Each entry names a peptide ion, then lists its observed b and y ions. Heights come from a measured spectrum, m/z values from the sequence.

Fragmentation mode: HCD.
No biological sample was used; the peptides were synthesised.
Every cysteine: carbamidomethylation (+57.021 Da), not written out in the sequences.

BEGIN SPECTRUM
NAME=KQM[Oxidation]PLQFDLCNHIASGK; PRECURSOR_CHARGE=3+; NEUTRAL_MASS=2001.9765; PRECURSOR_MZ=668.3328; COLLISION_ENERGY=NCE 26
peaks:
147.113 0.16 [y1]; 204.134 0.19 [y2]; 257.161 0.10 [b2]; 291.166 0.37 [y3]; 307.670 0.09 [b5++]; 362.203 0.48 [y4]; 363.698 0.10 [y7++]; 371.699 0.12 [b6++];
404.196 0.37 [b3]; 443.714 0.18 [y8++]; 475.287 0.22 [y5]; 500.256 0.73 [y9++]; 501.249 0.04 [b4]; 502.747 0.14 [b8++]; 557.769 0.12 [y10++]; 559.289 0.03 [b9++];
612.346 0.20 [y6]; 614.333 0.20 [b5]; 631.303 0.26 [y11++]; 639.305 0.04 [b10++]; 695.333 0.13 [y12++]; 726.389 0.38 [y7]; 742.392 0.38 [b6]; 764.855 0.25 [b12++];
800.401 1.00 [y14++]; 821.397 0.26 [b13++]; 856.916 0.24 [b14++]; 873.919 0.49 [y15++]; 886.420 0.55 [y8]; 900.432 0.14 [b15++]; 928.943 0.21 [b16++]; 937.948 0.37 [y16++];
999.504 0.28 [y9]; 1004.487 0.46 [b8]; 1114.531 0.23 [y10]; 1117.571 0.10 [b9]; 1261.599 0.17 [y11]; 1389.658 0.04 [y12]; 1391.645 0.04 [b11]
END SPECTRUM

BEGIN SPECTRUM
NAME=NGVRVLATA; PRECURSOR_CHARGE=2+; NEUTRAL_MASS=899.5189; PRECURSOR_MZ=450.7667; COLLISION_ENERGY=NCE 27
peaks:
172.072 0.08 [b2]; 191.103 0.47 [y2]; 262.140 0.04 [y3]; 263.658 0.02 [b5++]; 271.140 0.06 [b3]; 320.200 0.05 [b6++]; 355.719 0.08 [b7++]; 375.224 0.01 [y4];
406.243 0.08 [b8++]; 427.241 0.04 [b4]; 526.310 0.08 [b5]; 630.393 0.12 [y6]; 639.394 0.36 [b6]; 710.431 1.00 [b7]; 729.462 0.07 [y7]; 786.483 0.07 [y8];
811.478 0.24 [b8]
END SPECTRUM

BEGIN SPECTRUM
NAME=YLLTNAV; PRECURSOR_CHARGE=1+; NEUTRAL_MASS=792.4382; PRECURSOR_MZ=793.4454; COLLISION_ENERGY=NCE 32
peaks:
189.123 0.07 [y2]; 277.155 1.00 [b2]; 303.166 0.12 [y3]; 390.239 0.18 [b3]; 404.214 0.09 [y4]; 491.286 0.12 [b4]; 517.298 0.06 [y5]; 605.329 0.04 [b5];
676.366 0.11 [b6]
END SPECTRUM

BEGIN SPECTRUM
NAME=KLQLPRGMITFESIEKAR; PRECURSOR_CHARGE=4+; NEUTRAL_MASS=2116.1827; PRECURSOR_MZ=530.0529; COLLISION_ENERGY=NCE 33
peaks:
175.119 0.75 [y1]; 187.629 0.03 [y3++]; 242.186 0.08 [b2]; 246.156 0.28 [y2]; 252.150 0.03 [y4++]; 308.692 0.10 [y5++]; 352.208 0.28 [y6++]; 370.245 0.04 [b3];
374.251 0.46 [y3]; 380.230 0.03 [b10+++]; 416.730 0.06 [y7++]; 429.253 0.11 [b11+++]; 462.776 0.11 [b8++]; 483.329 0.04 [b4]; 490.264 0.07 [y8++]; 503.294 1.00 [y4];
519.318 0.12 [b9++]; 540.788 0.04 [y9++]; 545.628 0.01 [y14+++]; 569.842 0.28 [b10++]; 583.322 0.04 [y15+++]; 616.378 0.24 [y5]; 626.008 0.06 [y16+++]; 643.376 0.14 [b11++];
663.703 0.07 [y17+++]; 703.410 0.49 [y6]; 707.897 0.11 [b12++]; 751.413 0.07 [b13++]; 817.938 0.08 [y14++]; 832.452 0.18 [y7]; 874.480 0.06 [y15++]; 979.521 0.08 [y8]
END SPECTRUM

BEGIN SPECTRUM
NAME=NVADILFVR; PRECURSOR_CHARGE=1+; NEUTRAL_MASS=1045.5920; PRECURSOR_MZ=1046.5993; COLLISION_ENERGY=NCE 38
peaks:
175.119 0.46 [y1]; 214.119 0.56 [b2]; 274.187 0.09 [y2]; 285.156 0.14 [b3]; 400.183 0.84 [b4]; 421.256 0.11 [y3]; 513.267 0.26 [b5]; 534.340 0.10 [y4];
626.351 0.08 [b6]; 647.424 1.00 [y5]; 762.451 0.06 [y6]; 773.419 0.03 [b7]; 833.488 0.02 [y7]
END SPECTRUM

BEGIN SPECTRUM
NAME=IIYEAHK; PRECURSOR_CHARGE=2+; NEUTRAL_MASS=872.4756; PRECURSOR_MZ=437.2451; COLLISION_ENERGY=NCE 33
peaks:
147.113 0.12 [y1]; 227.175 0.17 [b2]; 284.172 0.30 [y2]; 324.161 0.03 [y5++]; 355.209 0.27 [y3]; 380.703 0.02 [y6++]; 484.251 0.14 [y4]; 647.315 1.00 [y5];
760.399 0.28 [y6]
END SPECTRUM

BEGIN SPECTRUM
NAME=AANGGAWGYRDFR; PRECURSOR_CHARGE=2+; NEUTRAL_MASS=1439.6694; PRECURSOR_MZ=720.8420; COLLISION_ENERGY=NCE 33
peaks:
143.081 0.03 [b2]; 175.119 0.11 [y1]; 322.187 1.00 [y2]; 437.214 0.03 [y3]; 500.243 0.01 [y7++]; 592.783 0.01 [y10++]; 628.284 0.01 [b7]; 649.805 0.03 [y11++];
685.305 0.01 [b8]; 756.379 0.05 [y5]; 1004.470 0.01 [b10]; 1119.497 0.63 [b11]; 1266.565 0.01 [b12]
END SPECTRUM

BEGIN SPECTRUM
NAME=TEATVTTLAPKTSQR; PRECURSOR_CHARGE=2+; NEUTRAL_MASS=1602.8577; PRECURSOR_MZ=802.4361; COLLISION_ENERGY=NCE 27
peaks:
302.135 0.12 [b3]; 403.182 0.12 [b4]; 551.814 0.25 [y10++]; 601.349 0.12 [y11++]; 651.872 0.25 [y12++]; 687.391 0.38 [y13++]; 716.405 1.00 [y6]; 787.442 0.88 [y7];
900.526 0.38 [y8]; 1001.574 0.50 [y9]; 1102.621 0.88 [y10]; 1201.690 0.12 [y11]
END SPECTRUM

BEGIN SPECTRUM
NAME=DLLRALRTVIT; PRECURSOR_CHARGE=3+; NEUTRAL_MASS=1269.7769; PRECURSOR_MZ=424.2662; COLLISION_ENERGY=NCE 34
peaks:
120.066 0.91 [y1]; 229.118 0.07 [b2]; 233.150 0.03 [y2]; 419.767 0.20 [b7++]; 465.298 0.02 [y8++]; 470.290 0.60 [b8++]; 519.825 1.00 [b9++]; 521.840 0.34 [y9++];
576.367 0.23 [b10++]; 578.382 0.02 [y10++]; 1038.642 0.01 [b9]
END SPECTRUM

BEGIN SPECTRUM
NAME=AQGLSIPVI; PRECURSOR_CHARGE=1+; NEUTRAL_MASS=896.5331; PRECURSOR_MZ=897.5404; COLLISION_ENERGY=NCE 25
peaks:
200.103 0.06 [b2]; 231.170 0.02 [y2]; 257.124 0.15 [b3]; 328.223 1.00 [y3]; 370.208 0.27 [b4]; 441.307 0.19 [y4]; 457.241 0.27 [b5]; 528.339 0.03 [y5];
570.325 0.98 [b6]; 667.377 0.03 [b7]; 698.445 0.02 [y7]; 766.446 0.11 [b8]
END SPECTRUM

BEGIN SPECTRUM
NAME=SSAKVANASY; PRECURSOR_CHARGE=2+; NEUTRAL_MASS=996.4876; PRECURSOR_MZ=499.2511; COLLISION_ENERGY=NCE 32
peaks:
175.071 0.11 [b2]; 182.081 1.00 [y1]; 269.113 0.49 [y2]; 329.680 0.08 [b7++]; 365.198 0.06 [b8++]; 374.203 0.06 [b4]; 376.701 0.01 [y7++]; 473.272 0.13 [b5];
544.309 0.16 [b6]; 658.352 0.33 [b7]; 729.389 0.32 [b8]; 752.394 0.03 [y7]; 816.421 0.11 [b9]; 823.431 0.05 [y8]
END SPECTRUM